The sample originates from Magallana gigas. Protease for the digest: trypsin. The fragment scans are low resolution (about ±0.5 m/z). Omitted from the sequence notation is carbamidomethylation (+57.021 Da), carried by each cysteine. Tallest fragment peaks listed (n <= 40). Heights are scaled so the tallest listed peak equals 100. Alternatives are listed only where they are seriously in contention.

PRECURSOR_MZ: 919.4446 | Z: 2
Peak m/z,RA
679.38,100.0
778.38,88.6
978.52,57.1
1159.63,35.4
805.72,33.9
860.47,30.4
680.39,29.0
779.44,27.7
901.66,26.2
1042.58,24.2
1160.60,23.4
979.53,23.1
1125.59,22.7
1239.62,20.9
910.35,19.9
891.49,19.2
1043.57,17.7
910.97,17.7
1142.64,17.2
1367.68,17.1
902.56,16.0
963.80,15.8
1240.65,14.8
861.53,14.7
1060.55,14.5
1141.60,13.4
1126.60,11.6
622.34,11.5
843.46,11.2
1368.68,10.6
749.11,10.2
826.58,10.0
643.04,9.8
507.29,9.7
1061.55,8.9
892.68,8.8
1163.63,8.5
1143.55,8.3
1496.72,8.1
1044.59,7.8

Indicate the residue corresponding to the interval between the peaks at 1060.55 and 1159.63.
That is a gap of 99.08, so it matches valine (V) (residue mass 99.07).

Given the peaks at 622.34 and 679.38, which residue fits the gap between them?
Subtraction gives 57.04, which matches the residue mass of glycine (G) (57.02).

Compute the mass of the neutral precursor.
First m/z − 1.00728, then × 2: 1836.875 Da.

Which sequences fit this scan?
  DILEQNFSIVGDDGTSK [0.99]

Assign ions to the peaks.
507.29 = y5, 622.34 = y6, 679.38 = y7, 680.39 = y7 M+1, 749.11 = y14^2+, 778.38 = y8, 779.44 = y8 M+1, 805.72 = y15^2+, 843.46 = b7-NH3, 860.47 = b7, 861.53 = b7 M+1, 891.49 = y9, 892.68 = y9 M+1, 910.35 = parent-H2O^2+, 978.52 = y10, 979.53 = y10 M+1, 1042.58 = b9-H2O, 1060.55 = b9, 1061.55 = b9 M+1, 1125.59 = y11, 1126.60 = y11 M+1, 1141.60 = b10-H2O, 1142.64 = b10-NH3, 1143.55 = b10-NH3 M+1, 1159.63 = b10, 1160.60 = b10 M+1, 1239.62 = y12, 1240.65 = y12 M+1, 1367.68 = y13, 1368.68 = y13 M+1, 1496.72 = y14

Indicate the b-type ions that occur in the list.
b7, b9 and b10.

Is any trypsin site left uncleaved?
No.

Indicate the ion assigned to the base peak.
m/z: 679.38 | Ion: y7 | Description: the last 7 residues (GDDGTSK), charge 1+